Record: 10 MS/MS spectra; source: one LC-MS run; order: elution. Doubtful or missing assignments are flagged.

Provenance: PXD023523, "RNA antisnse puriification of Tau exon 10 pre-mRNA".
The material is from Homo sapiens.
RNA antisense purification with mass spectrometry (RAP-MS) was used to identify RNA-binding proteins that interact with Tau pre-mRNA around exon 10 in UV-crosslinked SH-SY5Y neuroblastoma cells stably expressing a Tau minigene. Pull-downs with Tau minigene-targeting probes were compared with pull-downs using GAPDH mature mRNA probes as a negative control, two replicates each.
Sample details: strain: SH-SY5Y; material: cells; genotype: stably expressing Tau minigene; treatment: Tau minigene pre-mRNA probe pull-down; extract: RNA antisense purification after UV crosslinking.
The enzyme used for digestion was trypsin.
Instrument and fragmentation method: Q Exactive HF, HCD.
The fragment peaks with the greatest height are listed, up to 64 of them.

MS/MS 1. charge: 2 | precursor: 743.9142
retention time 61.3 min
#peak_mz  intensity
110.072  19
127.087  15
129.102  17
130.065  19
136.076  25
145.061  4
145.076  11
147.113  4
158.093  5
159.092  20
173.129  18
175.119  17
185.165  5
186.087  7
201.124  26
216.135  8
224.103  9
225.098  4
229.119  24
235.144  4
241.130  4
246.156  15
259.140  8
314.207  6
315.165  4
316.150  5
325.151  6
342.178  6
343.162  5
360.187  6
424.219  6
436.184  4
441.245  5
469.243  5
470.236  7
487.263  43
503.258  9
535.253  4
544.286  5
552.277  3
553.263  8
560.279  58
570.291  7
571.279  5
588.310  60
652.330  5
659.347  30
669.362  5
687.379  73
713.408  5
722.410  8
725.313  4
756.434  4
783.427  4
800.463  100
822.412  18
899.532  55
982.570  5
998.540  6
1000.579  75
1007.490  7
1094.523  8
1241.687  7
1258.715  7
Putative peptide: VESK(carb)TVIVTPSQR (strong, 90%)
Modifications: carbamylation on K4 | Calculated mass: 1485.8151 Da | Error: -0.8 ppm | Residues whose order the peaks leave open: V1-E2, K4-T5, P10-Q12
Peak assignments: 158.093 -> y1-NH3, 175.119 -> y1, 201.124 -> a2, 229.119 -> b2, 241.130 -> internal SK(carb)-H2O, 259.140 -> internal SK(carb), 314.207 -> internal TVI, 316.150 -> b3, 342.178 -> internal SK(carb)T-H2O, 360.187 -> internal SK(carb)T, 469.243 -> b4-H2O, 470.236 -> y4-NH3, 487.263 -> y4, 570.291 -> b5-H2O, 571.279 -> b5-NH3, 588.310 -> b5, 669.362 -> b6-H2O, 687.379 -> b6, 783.427 -> b7-NH3, 800.463 -> b7, 899.532 -> b8, 982.570 -> b9-H2O, 1000.579 -> b9, 1241.687 -> y11-NH3, 1258.715 -> y11

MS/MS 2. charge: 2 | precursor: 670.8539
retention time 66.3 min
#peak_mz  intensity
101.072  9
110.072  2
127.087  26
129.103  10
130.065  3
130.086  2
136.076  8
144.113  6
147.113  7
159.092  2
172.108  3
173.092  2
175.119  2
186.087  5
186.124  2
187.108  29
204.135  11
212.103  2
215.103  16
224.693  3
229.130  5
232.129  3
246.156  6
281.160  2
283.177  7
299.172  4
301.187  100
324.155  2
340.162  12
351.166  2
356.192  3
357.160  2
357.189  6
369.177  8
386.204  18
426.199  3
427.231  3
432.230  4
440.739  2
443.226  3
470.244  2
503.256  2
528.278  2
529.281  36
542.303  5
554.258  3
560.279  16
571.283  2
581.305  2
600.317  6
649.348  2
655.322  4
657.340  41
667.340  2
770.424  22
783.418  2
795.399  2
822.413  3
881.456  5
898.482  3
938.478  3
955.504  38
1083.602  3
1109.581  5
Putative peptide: DVK(carb)GQIGAPMPGK (strong, 85%)
Modifications: carbamylation on K3 | Calculated mass: 1339.6918 Da | Error: +1.1 ppm | Residues whose order the peaks leave open: D1-V2
Peak assignments: 101.072 -> Imm-Q, 129.103 -> y1-H2O, 130.086 -> y1-NH3, 147.113 -> y1, 186.087 -> internal GQ, 186.124 -> y2-H2O, 187.108 -> a2, 204.135 -> y2, 215.103 -> b2, 229.130 -> internal K(carb)G, 283.177 -> y3-H2O, 299.172 -> internal GQI, 301.187 -> y3, 356.192 -> internal GQIG, 357.160 -> internal GAPM, 357.189 -> internal K(carb)GQ, 369.177 -> b3-NH3, 386.204 -> b3, 426.199 -> b4-NH3, 432.230 -> y4, 443.226 -> b4, 529.281 -> y5, 554.258 -> b5-NH3, 560.279 -> b11-H2O++, 571.283 -> b5, 600.317 -> y6, 657.340 -> y7, 667.340 -> b6-NH3, 770.424 -> y8, 795.399 -> b8-NH3, 881.456 -> y9-NH3, 898.482 -> y9, 938.478 -> y10-NH3, 955.504 -> y10, 1109.581 -> y11-NH3

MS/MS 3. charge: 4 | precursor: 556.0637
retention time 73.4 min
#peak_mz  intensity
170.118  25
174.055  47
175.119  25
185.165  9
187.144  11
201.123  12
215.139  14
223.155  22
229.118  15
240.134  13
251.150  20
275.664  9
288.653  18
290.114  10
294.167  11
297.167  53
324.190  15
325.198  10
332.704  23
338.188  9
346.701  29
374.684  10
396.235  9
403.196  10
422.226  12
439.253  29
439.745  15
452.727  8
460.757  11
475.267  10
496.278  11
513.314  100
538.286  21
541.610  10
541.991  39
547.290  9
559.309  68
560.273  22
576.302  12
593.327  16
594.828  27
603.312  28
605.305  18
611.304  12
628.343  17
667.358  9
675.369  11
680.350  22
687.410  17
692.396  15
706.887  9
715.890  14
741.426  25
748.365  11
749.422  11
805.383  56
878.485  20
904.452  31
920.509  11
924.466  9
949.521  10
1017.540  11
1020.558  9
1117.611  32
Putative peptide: RHQK(carb)VVEIAPAAHLDPQLR (strong, 90%)
Modifications: carbamylation on K4 | Calculated mass: 2220.2240 Da | Error: +0.8 ppm | Residues whose order the peaks leave open: R1-H2, P16-L18
Peak assignments: 175.119 -> y1, 201.123 -> internal VE-CO, 223.155 -> internal HL-CO, 229.118 -> internal VE, 240.134 -> internal APA, 251.150 -> internal HL, 288.653 -> b4-NH3++, 294.167 -> b2, 297.167 -> b4++, 338.188 -> b5-NH3++, 346.701 -> b5++, 396.235 -> b6++, 422.226 -> b3, 439.745 -> y7++, 460.757 -> b7++, 475.267 -> y8++, 513.314 -> y4, 559.309 -> y10++, 576.302 -> b4-NH3, 593.327 -> b4, 594.828 -> y11++, 605.305 -> internal PAAHLD, 628.343 -> y5, 675.369 -> b5-NH3, 692.396 -> b5, 706.887 -> y13-H2O++, 715.890 -> y13++, 741.426 -> y6, 878.485 -> y7, 920.509 -> b7, 949.521 -> y8, 1020.558 -> y9, 1117.611 -> y10

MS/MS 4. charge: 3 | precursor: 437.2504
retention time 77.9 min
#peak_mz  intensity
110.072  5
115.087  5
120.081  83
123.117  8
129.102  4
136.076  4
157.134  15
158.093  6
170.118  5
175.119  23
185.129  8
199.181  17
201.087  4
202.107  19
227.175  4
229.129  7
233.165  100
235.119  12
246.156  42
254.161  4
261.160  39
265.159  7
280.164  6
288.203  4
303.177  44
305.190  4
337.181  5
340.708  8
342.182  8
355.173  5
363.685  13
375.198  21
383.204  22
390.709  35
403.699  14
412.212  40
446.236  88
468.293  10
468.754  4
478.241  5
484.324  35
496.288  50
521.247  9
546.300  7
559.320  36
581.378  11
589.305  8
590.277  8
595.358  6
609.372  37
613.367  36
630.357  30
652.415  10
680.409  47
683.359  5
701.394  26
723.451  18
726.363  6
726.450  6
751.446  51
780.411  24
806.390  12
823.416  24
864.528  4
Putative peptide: LFLLPHK(carb)DQR (strong, 90%)
Modifications: carbamylation on K7 | Calculated mass: 1308.7303 Da | Error: -0.7 ppm | Residues whose order the peaks leave open: L1-F2, K7-D8
Peak assignments: 110.072 -> Imm-H, 120.081 -> Imm-F, 158.093 -> y1-NH3, 175.119 -> y1, 233.165 -> a2, 261.160 -> b2, 303.177 -> y2, 355.173 -> y5-NH3++, 363.685 -> y5++, 403.699 -> y6-NH3++, 412.212 -> y6++, 468.754 -> y7++, 521.247 -> internal PHK(carb)D, 589.305 -> y4, 726.363 -> y5, 806.390 -> y6-NH3, 823.416 -> y6

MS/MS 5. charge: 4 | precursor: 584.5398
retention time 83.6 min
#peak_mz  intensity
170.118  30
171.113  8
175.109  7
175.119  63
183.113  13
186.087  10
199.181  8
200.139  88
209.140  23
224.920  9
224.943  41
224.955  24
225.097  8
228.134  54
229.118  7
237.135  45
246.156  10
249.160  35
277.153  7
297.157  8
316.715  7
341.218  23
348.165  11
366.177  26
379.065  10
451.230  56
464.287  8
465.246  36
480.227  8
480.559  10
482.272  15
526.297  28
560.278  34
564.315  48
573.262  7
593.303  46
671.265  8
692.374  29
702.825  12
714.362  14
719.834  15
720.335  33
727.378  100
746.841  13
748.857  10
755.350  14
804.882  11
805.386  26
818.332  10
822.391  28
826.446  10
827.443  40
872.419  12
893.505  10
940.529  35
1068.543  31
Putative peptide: HVEVQVFGD(-h2o)HHGNAVYLFER (strong, 85%)
Modifications: dehydration on D9 | Calculated mass: 2334.1294 Da | Error: +0.3 ppm | Residues whose order the peaks leave open: H1-V2, D9-H11, G12-N13, F18-E19
Peak assignments: 171.113 -> internal AV, 175.119 -> y1, 186.087 -> internal NA, 200.139 -> internal VQ-CO, 209.140 -> a2, 228.134 -> internal VQ, 229.118 -> internal VE, 237.135 -> b2, 249.160 -> internal YL-CO, 277.153 -> internal YL, 297.157 -> b5++, 348.165 -> b3-H2O, 366.177 -> b3, 451.230 -> y3, 465.246 -> b4, 480.227 -> b13+++, 480.559 -> y12+++, 564.315 -> y4, 593.303 -> b5, 692.374 -> b6, 719.834 -> b13++, 720.335 -> y12++, 727.378 -> y5, 746.841 -> b14-NH3++, 748.857 -> y13++, 755.350 -> b14++, 804.882 -> b15++, 822.391 -> y14++, 826.446 -> y6, 1068.543 -> y9

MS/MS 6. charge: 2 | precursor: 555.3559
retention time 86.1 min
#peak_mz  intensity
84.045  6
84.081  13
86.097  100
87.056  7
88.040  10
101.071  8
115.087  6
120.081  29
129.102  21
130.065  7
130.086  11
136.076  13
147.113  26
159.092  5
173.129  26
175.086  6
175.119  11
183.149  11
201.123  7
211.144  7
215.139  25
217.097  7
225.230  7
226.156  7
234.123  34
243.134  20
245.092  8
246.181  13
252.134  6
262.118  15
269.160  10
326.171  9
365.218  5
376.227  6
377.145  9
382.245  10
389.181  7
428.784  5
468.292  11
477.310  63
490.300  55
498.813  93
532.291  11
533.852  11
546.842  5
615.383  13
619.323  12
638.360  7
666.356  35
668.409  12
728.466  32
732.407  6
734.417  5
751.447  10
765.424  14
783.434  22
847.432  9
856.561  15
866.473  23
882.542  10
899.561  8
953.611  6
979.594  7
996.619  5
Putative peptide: IPK(carb)IQQLVK (strong, 85%)
Modifications: carbamylation on K3 | Calculated mass: 1108.6968 Da | Error: +0.4 ppm | Residues whose order the peaks leave open: none
Peak assignments: 84.045 -> Imm-Q-NH3, 84.081 -> Imm-K-NH3, 86.097 -> Imm-L/I, 101.071 -> Imm-Q, 129.102 -> y1-H2O, 130.086 -> y1-NH3, 147.113 -> y1, 183.149 -> a2, 211.144 -> b2, 246.181 -> y2, 269.160 -> internal PK(carb), 365.218 -> b3-NH3, 376.227 -> b6++, 382.245 -> b3, 490.300 -> y8-NH3++, 498.813 -> y8++, 546.842 -> precursor-NH3++, 615.383 -> y5, 638.360 -> internal PK(carb)IQQ, 728.466 -> y6, 734.417 -> b6-NH3, 751.447 -> b6, 882.542 -> y7-NH3, 899.561 -> y7, 979.594 -> y8-NH3, 996.619 -> y8

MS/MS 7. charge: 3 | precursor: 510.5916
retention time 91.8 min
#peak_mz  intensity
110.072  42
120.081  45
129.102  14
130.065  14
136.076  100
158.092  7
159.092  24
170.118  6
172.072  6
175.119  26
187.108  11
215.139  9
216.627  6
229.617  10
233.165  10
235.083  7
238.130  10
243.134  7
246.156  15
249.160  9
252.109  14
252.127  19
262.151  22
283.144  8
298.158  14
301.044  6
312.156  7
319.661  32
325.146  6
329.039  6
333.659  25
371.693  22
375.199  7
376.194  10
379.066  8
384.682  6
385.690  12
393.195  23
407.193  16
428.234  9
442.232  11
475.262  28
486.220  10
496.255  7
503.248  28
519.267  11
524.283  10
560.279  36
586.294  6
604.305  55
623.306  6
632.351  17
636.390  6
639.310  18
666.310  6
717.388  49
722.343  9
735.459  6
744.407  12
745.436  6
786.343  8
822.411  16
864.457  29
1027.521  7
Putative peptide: HGK(carb)HYFIEVNSR (moderate, 80%); (carb)-HGKHYFIEVNSR (very weak, 10%)
The fragments leave the site open.
Peak assignments for the leading candidate: 110.072 -> Imm-H, 120.081 -> Imm-F, 136.076 -> Imm-Y, 158.092 -> y1-NH3, 175.119 -> y1, 215.139 -> internal IE-CO, 243.134 -> internal IE, 252.127 -> b4++, 262.151 -> y2, 325.146 -> b5-NH3++, 333.659 -> b5++, 376.194 -> y3, 407.193 -> b6++, 475.262 -> y4, 486.220 -> b4-NH3, 503.248 -> b4, 586.294 -> y5-H2O, 604.305 -> y5, 666.310 -> b5, 717.388 -> y6, 864.457 -> y7, 1027.521 -> y8

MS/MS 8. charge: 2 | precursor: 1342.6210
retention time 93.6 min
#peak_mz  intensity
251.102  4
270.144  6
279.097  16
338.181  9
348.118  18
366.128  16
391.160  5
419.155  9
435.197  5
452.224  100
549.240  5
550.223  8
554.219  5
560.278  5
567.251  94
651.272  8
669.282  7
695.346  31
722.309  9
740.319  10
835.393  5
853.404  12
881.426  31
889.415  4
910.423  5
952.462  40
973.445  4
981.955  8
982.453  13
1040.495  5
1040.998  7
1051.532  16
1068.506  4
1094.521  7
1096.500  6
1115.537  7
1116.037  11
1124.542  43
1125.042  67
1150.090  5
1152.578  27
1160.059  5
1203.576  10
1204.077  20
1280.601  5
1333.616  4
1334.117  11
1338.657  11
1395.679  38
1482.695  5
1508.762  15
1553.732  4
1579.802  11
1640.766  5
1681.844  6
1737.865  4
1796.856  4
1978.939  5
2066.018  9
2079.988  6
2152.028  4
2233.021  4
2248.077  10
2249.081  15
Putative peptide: YDSAPATDGSGTALGWTVAWKN(-nh3)NYR (very weak, 20%); YDSAPATDGSGTALGWTVAWKNN(-nh3)YR (very weak, 15%)
The fragments leave the site open.
Peak assignments for the leading candidate: 251.102 -> a2, 270.144 -> internal PAT, 279.097 -> b2, 338.181 -> y2, 348.118 -> b3-H2O, 366.128 -> b3, 419.155 -> b4-H2O, 435.197 -> y3-NH3, 452.224 -> y3, 549.240 -> y4, 1040.495 -> y19++, 1040.998 -> y19++ 13C, 1068.506 -> b21++, 1115.537 -> y21-H2O++, 1116.037 -> y21-NH3++, 1124.542 -> y21++, 1125.042 -> y21++ 13C, 1160.059 -> y22++, 1203.576 -> y23++, 1204.077 -> y23++ 13C, 1333.616 -> precursor-H2O++, 1334.117 -> precursor-NH3++, 1978.939 -> y18, 2079.988 -> y19, 2233.021 -> b22, 2248.077 -> y21, 2249.081 -> y21 13C

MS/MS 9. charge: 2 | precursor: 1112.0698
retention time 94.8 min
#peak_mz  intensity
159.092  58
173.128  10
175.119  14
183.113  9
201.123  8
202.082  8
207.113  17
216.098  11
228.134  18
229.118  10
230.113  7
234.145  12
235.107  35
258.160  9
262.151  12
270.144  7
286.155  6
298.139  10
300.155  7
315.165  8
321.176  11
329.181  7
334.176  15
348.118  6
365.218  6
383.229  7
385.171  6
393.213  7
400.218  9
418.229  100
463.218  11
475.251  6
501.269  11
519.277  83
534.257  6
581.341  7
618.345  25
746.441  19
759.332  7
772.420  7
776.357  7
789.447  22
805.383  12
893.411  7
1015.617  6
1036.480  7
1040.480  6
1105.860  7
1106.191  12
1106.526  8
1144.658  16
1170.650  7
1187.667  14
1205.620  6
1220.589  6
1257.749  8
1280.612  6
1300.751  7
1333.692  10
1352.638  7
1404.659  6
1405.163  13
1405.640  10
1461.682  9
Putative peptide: AYVEANQM(ox)LGDLIK(carb)VTPSSK (strong, 90%)
Modifications: oxidation on M8 and carbamylation on K14 | Calculated mass: 2222.1253 Da | Error: -0.1 ppm | Residues whose order the peaks leave open: A1-Y2, N6-Q7, G10-D11, S19-K20
Peak assignments: 173.128 -> internal VT-CO, 183.113 -> internal VT-H2O, 201.123 -> internal VT, 207.113 -> a2, 229.118 -> internal VE, 234.145 -> y2, 235.107 -> b2, 300.155 -> internal VEA, 321.176 -> y3, 334.176 -> b3, 400.218 -> y4-H2O, 418.229 -> y4, 463.218 -> b4, 501.269 -> y5-H2O, 519.277 -> y5, 534.257 -> b5, 618.345 -> y6, 759.332 -> b7-NH3, 772.420 -> y7-NH3, 776.357 -> b7, 789.447 -> y7, 1015.617 -> y9, 1036.480 -> b9, 1187.667 -> y11, 1300.751 -> y12

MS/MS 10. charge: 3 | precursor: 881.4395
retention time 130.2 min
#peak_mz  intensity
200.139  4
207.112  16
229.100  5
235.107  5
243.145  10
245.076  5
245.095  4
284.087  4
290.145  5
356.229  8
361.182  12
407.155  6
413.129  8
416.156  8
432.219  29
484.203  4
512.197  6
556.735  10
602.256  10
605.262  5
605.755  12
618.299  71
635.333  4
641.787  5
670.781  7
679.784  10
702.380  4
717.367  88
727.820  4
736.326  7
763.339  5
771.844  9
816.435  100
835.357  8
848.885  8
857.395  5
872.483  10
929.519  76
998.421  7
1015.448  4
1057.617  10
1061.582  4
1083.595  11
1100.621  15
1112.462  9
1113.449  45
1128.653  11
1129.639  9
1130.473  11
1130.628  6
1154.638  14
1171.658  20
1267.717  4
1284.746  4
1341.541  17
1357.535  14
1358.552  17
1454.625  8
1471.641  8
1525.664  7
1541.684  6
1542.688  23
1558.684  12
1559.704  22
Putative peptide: QGDEVSVHYDPMIAK(carb)LVVWAADR (strong, 90%)
Modifications: carbamylation on K15 | Calculated mass: 2641.2959 Da | Error: +0.3 ppm | Residues whose order the peaks leave open: Q1-Y9, P11-M12, D22-R23
Peak assignments: 229.100 -> internal PM, 243.145 -> internal AK(carb), 245.076 -> internal DE, 284.087 -> b3-NH3, 290.145 -> y2, 356.229 -> internal IAK(carb), 361.182 -> y3, 413.129 -> b4-NH3, 416.156 -> internal HYD, 432.219 -> y4, 512.197 -> b5-NH3, 556.735 -> b10-H2O++, 605.262 -> b11-H2O++, 605.755 -> b11-NH3++, 618.299 -> y5, 670.781 -> b12-H2O++, 679.784 -> b12++, 717.367 -> y6, 727.820 -> b13-NH3++, 736.326 -> b13++, 763.339 -> b14-NH3++, 771.844 -> b14++, 816.435 -> y7, 835.357 -> b8-NH3, 848.885 -> b15-NH3++, 857.395 -> b15++, 929.519 -> y8, 998.421 -> b9-NH3, 1015.448 -> b9, 1083.595 -> y9-NH3, 1100.621 -> y9, 1112.462 -> b10-H2O, 1113.449 -> b10-NH3, 1130.473 -> b10, 1154.638 -> y10-NH3, 1171.658 -> y10, 1267.717 -> y11-NH3, 1284.746 -> y11, 1341.541 -> b12-NH3, 1454.625 -> b13-NH3, 1471.641 -> b13, 1525.664 -> b14-NH3, 1542.688 -> b14